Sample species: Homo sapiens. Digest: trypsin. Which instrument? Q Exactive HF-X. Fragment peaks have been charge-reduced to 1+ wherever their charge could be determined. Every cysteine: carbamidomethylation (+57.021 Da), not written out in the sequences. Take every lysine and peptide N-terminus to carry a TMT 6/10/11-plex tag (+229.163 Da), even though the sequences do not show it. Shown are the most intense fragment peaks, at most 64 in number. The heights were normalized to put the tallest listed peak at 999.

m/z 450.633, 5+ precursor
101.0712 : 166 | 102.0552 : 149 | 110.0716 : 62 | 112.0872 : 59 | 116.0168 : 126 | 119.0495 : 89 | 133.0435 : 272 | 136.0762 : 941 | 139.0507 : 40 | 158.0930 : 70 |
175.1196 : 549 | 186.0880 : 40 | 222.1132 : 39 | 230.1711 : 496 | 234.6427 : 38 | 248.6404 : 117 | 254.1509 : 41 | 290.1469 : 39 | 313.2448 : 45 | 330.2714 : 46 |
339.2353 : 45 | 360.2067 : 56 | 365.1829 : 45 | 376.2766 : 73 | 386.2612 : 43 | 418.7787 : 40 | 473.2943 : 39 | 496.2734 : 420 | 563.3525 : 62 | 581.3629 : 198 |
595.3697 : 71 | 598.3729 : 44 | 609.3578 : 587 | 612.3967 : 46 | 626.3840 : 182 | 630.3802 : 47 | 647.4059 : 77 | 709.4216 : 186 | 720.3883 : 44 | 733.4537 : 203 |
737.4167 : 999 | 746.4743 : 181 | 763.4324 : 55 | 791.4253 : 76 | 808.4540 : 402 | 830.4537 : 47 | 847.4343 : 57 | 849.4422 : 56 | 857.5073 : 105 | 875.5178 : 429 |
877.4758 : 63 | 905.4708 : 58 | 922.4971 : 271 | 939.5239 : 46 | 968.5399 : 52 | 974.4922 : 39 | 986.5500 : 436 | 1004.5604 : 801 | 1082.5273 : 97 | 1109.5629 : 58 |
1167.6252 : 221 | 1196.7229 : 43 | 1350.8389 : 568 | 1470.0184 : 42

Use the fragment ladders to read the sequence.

Neutral mass 2248.129 Da (precursor m/z 450.633, 5+).

The y ions, taken from the C-terminus, build up from water plus a proton (19.018):
y1 175.1196: +156.1018 = R
y2 290.1469: +115.0273 = D
y3 647.4059: +357.2590 = K(+229.16)
y4 746.4743: +99.0684 = V
y5 875.5178: +129.0435 = E
y6 1004.5604: +129.0426 = E
y7 1167.6252: +163.0648 = Y
Final y -> MH+: 1081.51 = a gap (residues unknown)

b-ion series, N-terminus onward, starting at 1.007 (a proton):
b2 496.2734: +495.2661 = possibly E + H, after taking off the terminal +229.16
b3 609.3578: +113.0844 = L/I
b4 737.4167: +128.0589 = Q
b5 808.4540: +71.0373 = A
b6 922.4971: +114.0431 = N
b7 1082.5273: +160.0302 = C(+57.02)

These steps get as far as {495.2661}LQANCYEEVKDR, leaving the gaps open. Read L as L or I.

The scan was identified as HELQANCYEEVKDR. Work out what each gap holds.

The gap of 495.2661 is (tmt)-HE, calculated 495.264.
The peptide's calculated mass is 2248.131 Da.

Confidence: almost certain, 99%
Ion assignments: Q immonium at 101.0712, E immonium at 102.0552, H immonium at 110.0716, R-NH3 immonium at 112.0872, C(cam) immonium at 133.0435, Y immonium at 136.0762, y(1)-NH3 at 158.0930, y(1) at 175.1196, AN internal at 186.0880, intact tag at 230.1711, b(2)++ at 248.6404, y(2) at 290.1469, a(1) at 339.2353, b(4)-H2O++ at 360.2067, KD internal at 473.2943, b(2) at 496.2734, a(3) at 581.3629, b(3) at 609.3578, y(3)-NH3 at 630.3802, y(3) at 647.4059, a(4) at 709.4216, b(4)-NH3 at 720.3883, b(4) at 737.4167, y(4) at 746.4743, b(5)-NH3 at 791.4253, b(5) at 808.4540, y(5)-H2O at 857.5073, y(5) at 875.5178, b(6)-NH3 at 905.4708, b(6) at 922.4971, y(6)-H2O at 986.5500, y(6) at 1004.5604, b(7) at 1082.5273, y(7) at 1167.6252